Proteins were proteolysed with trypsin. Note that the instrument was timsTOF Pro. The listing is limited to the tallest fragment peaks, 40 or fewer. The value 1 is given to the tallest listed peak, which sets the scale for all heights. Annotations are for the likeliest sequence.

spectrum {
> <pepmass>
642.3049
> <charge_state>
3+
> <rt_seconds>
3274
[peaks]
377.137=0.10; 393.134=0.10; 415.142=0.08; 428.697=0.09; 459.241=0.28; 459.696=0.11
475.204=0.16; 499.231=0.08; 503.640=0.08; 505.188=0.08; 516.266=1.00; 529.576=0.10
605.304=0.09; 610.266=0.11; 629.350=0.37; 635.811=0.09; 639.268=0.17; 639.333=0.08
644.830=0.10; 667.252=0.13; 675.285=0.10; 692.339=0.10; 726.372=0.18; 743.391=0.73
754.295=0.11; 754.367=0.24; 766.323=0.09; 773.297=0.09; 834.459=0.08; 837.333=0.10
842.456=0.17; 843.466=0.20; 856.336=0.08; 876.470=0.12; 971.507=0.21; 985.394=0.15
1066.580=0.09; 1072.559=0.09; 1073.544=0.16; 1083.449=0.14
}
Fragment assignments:
y3: 459.241
y4: 516.266
y5: 629.350
y6: 743.391
y7: 842.456
y8: 971.507
y9: 1072.559
b4: 475.204
b6: 766.323
b9: 1083.449
y6-17: 726.372
y11-17^2: 635.811
int PMM[+15.9949]YQ: 667.252
Ranked matches: {"VPMM[+15.9949]YQSTEVNIGHFR": 0.50, "VPM[+15.9949]MYQSTEVNIGHFR": 0.45}
Neutral mass: 1923.893 Da